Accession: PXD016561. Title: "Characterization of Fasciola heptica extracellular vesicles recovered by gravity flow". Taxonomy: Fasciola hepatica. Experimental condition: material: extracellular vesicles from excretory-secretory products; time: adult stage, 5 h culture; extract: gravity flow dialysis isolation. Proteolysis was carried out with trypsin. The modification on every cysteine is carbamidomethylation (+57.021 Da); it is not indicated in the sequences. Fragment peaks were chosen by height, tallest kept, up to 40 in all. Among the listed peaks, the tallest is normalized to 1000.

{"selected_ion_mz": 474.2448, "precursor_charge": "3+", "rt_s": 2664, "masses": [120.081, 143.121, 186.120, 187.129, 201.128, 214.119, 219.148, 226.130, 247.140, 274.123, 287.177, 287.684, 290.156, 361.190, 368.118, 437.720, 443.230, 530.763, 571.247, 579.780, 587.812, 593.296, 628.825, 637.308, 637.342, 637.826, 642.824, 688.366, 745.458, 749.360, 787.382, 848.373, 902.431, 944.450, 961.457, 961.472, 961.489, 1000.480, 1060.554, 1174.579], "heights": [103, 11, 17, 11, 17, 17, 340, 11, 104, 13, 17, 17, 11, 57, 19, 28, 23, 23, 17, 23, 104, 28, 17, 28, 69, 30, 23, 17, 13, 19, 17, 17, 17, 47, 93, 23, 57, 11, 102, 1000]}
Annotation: 287.177 = y4++, 688.366 = y5 +D, 437.720 = y7++ +GE, 961.472 = y8 +S, 1060.554 = y9 +V, 530.763 = y9++, 1174.579 = y10 +N, 247.140 = b2 +FV, 361.190 = b3 +N, 848.373 = b8, 961.457 = b9 +I, 628.825 = y11-NH3++, 443.230 = b4-NH3, 944.450 = b9-NH3, 219.148 = a2, 214.119 = internal VN, 120.081 = F immonium
Shortlist:
1. FVNVSGEDIRER [confident, 99%]
Modified residues: none | Formula: C60H97N19O21 | Monoisotopic mass: 1419.7106 Da | Error: +1.4 ppm | Cleavages seen: 7 of 11 | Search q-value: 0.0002 | Residues whose order the peaks leave open: F1-V2, G6-E7, R10-R12